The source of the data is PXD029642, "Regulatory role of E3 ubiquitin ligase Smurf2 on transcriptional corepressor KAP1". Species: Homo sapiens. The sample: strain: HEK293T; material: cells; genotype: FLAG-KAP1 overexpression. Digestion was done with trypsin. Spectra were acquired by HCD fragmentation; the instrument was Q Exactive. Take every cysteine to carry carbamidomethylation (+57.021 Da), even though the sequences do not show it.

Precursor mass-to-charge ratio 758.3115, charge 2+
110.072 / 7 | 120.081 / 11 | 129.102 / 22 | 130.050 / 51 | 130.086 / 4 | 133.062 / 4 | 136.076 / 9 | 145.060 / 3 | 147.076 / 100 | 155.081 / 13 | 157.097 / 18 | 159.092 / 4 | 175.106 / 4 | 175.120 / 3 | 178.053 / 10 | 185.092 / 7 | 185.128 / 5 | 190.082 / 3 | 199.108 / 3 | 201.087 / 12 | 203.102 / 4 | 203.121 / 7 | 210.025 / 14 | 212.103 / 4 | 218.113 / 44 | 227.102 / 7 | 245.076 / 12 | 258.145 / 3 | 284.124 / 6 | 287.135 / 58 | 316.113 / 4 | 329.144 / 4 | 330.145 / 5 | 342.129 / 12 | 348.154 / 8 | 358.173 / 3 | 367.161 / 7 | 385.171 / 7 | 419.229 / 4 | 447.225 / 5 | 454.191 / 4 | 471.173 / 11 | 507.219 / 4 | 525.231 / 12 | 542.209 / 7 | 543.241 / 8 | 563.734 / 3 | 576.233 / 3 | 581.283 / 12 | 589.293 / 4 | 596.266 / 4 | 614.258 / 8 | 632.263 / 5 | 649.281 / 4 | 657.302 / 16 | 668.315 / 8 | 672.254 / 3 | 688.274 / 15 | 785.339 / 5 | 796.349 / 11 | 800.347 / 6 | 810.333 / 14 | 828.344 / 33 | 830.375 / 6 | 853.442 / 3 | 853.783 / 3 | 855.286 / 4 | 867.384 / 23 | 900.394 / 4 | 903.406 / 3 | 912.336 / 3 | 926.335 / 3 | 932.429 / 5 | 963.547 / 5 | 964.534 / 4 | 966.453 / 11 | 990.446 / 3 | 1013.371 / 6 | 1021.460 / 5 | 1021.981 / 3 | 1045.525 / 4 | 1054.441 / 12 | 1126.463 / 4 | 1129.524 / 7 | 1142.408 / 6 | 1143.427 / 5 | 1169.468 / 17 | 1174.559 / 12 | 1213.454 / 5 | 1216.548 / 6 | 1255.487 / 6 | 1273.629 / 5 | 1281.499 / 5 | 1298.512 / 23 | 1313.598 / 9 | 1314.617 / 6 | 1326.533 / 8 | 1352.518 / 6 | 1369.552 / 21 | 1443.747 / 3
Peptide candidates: {"[Carbamyl]-LTWHSCPEDEAQ": "90%"}
Error: -0.8 ppm
Protein match: Chromobox protein homolog 3 (CBX3, Q13185)
Location: 172-183
Observed mass: 1514.608 Da
Residues the ladder does not order: W3-H4, P7-E8
Ions assigned: immonium H = 110.072 | a1 = 129.102 | y1-NH3 = 130.050 | y1 = 147.076 | b1 = 157.097 | immonium W = 159.092 | int. PE-CO = 199.108 | y2-NH3 = 201.087 | y2 = 218.113 | int. PE = 227.102 | int. ED = 245.076 | b2 = 258.145 | int. DEA = 316.113 | y3-H2O = 329.144 | int. PED = 342.129 | int. PEDE = 471.173 | int. PEDEA = 542.209 | b9-H2O(2+) = 576.233 | b4 = 581.283 | b5 = 668.315 | y6 = 688.274 | a6 = 800.347 | b6-H2O = 810.333 | b6 = 828.344 | b8 = 1054.441 | b9 = 1169.468 | b10 = 1298.512 | b11 = 1369.552